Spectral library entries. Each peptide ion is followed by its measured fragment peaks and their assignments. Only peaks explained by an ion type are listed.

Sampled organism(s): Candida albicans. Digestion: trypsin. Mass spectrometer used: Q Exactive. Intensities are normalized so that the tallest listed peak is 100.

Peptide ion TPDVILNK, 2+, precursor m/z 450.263
70.066   60 imm(P), 72.082   59 imm(V), 74.061   21 a(1), 84.081   38 imm(K-17), 86.097   100 imm(L/I)
87.056   10 imm(N), 88.040   9 imm(D), 129.102   63 y(1)-18, 130.086   15 y(1)-17, 147.113   21 y(1)
171.113   19 a(2), 181.097   6 b(2)-18, 199.108   12 b(2), 244.130   6 y(2)-17, 261.155   16 y(2)
312.156   10 int. PDV, 314.135   6 b(3), 328.187   10 int. DVI, 374.239   13 y(3), 487.323   13 y(4)
586.391   12 y(5), 701.413   20 y(6), 798.472   74 y(7)
Confidence in the match: very strong, 99%

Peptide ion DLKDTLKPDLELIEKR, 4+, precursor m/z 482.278
175.119   35 y(1), 201.124   57 a(2), 229.117   10 b(2), 273.173   7 y(4)^2, 303.214   53 y(2)
414.245   14 y(10)^3, 432.257   59 y(3), 450.776   12 y(7)^2, 455.215   21 b(4)-17, 458.260   13 int. LKDT
508.298   9 y(8)^2, 545.338   49 y(4), 658.425   38 y(5), 686.369   15 b(6), 787.463   24 y(6)
1112.639   100 y(9)
Confidence in the match: very strong, 99%

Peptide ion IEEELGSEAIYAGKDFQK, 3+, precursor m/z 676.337
147.113   7 y(1), 201.087   3 int. EA, 215.139   41 a(2), 231.097   5 int. EE-28, 241.082   10 int. EE-18
243.134   27 b(2), 257.162   5 y(2)-18, 258.145   6 y(2)-17, 259.092   19 int. EE, 345.139   10 int. GSEA
354.168   5 b(3)-18, 370.126   4 int. EEE-18, 372.176   9 b(3), 388.137   6 int. EEE, 422.241   8 y(3)
501.220   5 b(4), 537.269   8 y(4), 665.357   4 y(5), 678.844   4 y(12)^2, 704.379   3 y(6)-18
722.383   32 y(6), 793.420   43 y(7), 884.438   7 y(16)-17^2, 939.459   4 y(8)-17, 956.481   100 y(8)
1069.565   40 y(9), 1140.609   28 y(10), 1269.639   10 y(11), 1356.682   8 y(12), 1413.708   53 y(13)
1526.779   16 y(14)
Confidence in the match: very strong, 99%

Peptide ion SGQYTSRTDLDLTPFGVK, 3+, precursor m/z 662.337
145.061   13 b(2), 147.113   7 y(1), 186.087   5 int. GQ, 201.123   3 int. DL-28, 229.119   3 int. DL
245.127   7 a(3), 246.181   3 y(2), 273.119   12 b(3), 302.149   13 int. PFG, 303.202   12 y(3)
401.217   8 int. PFGV, 450.274   3 y(4), 547.324   50 y(5), 648.373   17 y(6), 761.461   14 y(7)
876.483   18 y(8), 912.465   6 y(16)-17^2, 989.565   7 y(9), 996.440   13 b(9), 1224.555   12 b(11)
1448.776   17 y(13), 1531.818   9 y(14)-18, 1549.823   64 y(14), 1694.873   13 y(15)-18, 1712.885   100 y(15)
1822.938   11 y(16)-18
Confidence in the match: very strong, 99%

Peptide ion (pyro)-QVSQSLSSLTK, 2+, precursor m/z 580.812
84.045   16 a(1), 84.081   29 imm(K-17), 86.097   100 imm(L/I), 101.072   15 imm(Q), 129.102   46 y(1)-18
130.087   10 y(1)-17, 147.113   14 y(1), 183.113   15 a(2), 298.140   5 b(3), 535.308   24 y(5)
648.390   11 y(6), 717.412   5 y(7)-18, 735.423   48 y(7), 845.470   13 y(8)-18, 846.457   7 y(8)-17
Confidence in the match: very strong, 99%